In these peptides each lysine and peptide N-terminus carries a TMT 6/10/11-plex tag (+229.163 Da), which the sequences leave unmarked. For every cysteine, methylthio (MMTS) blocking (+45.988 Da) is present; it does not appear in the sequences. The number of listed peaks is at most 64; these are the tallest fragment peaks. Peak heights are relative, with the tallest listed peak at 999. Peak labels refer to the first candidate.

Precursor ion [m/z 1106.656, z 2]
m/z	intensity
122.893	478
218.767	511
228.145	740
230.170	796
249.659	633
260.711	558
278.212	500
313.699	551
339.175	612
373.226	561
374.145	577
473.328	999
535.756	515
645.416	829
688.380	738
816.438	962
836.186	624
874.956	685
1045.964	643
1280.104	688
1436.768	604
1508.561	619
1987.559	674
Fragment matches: 473.328 is y2, 645.416 is y4, 688.380 is b6, 816.438 is b7, 1436.768 is b13-H2O, 230.170 is intact tag
Proposed peptide: GSSGGIQPDLLISLTAPK, uncertain, 60%; anything else, uncertain, 40%
Precursor neutral mass: 2211.297 Da

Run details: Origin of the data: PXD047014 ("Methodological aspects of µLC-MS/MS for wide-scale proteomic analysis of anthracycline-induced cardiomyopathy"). The sample was prepared from Oryctolagus cuniculus. The sample: strain: New Zealand White; material: left ventricular myocardium; tmt channels: daunorubicin-treated and saline control, 3 animals each. Digestion enzyme: trypsin. The measurements used Q Exactive as the mass spectrometer and HCD for fragmentation.